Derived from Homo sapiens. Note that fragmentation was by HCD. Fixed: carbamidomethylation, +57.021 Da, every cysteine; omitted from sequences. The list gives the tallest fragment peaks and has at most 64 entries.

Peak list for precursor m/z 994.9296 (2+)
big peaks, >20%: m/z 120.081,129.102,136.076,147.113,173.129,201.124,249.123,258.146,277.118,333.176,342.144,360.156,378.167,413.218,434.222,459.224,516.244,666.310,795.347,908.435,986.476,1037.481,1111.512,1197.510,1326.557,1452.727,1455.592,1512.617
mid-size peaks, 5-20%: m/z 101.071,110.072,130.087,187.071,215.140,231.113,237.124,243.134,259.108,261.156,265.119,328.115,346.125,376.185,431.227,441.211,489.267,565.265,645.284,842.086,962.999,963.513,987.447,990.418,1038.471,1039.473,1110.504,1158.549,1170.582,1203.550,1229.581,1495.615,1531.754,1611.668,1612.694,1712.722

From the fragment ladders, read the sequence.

Precursor m/z 994.9296 at 2+ works out to 1987.845 Da neutral mass.

Here is the y series, read from the C-terminus and starting from water plus a proton (19.018):
y1 147.113: +128.095 = K
y(n) 333.176: +186.063 = a gap that fits W, or A + D, or E + G (order open)
y(n) 434.222: +101.046 = T
y(n) 565.265: +131.043 = M
y(n) 666.310: +101.045 = T
y(n) 795.347: +129.037 = E
y(n) 908.435: +113.088 = L/I
y(n) 1037.481: +129.046 = E
y(n) 1197.510: +160.029 = C(+57.02)
y(n) 1326.557: +129.047 = E
y(n) 1455.592: +129.035 = E
y(n) 1512.617: +57.025 = G
y(n) 1611.668: +99.051 = V
y(n) 1712.722: +101.054 = T
Final y -> MH+: 276.13 = a gap that fits E + F, or L/I + Y (order open)

b ladder (N-terminus first), start = proton (1.007):
b2 277.118: +276.111 = a gap that fits E + F (order open)
b3 378.167: +101.049 = T

Reading, N- to C-terminus: <gap 276.111>TVGEECELETMT<gap 186.063>K (unresolved stretches are given as masses). Leu and Ile weigh the same, so both are written L.

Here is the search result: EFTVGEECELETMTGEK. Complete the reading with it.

276.111 = EF (calculated 276.111)
186.063 = GE (calculated 186.064)
Whole peptide: calculated 1987.839 Da, measured 1987.845.

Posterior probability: 99%
Marked peaks:
F immonium 120.08
y(1)-H2O 129.10
y(1)-NH3 130.09
y(1) 147.11
internal TV-CO 173.13
internal GE 187.07
internal TV 201.12
internal EL-CO 215.14
internal EL 243.13
a(2) 249.12
y(2)-H2O 258.15
b(2)-H2O 259.11
b(2) 277.12
y(3) 333.18
b(3)-H2O 360.16
b(3) 378.17
y(4) 434.22
b(4)-H2O 459.22
b(5)-H2O 516.24
y(5) 565.27
b(6)-H2O 645.28
y(6) 666.31
y(7) 795.35
y(8) 908.44
y(9) 1037.48
y(10) 1197.51
y(11) 1326.56
y(12) 1455.59
y(13) 1512.62
y(14) 1611.67
y(15) 1712.72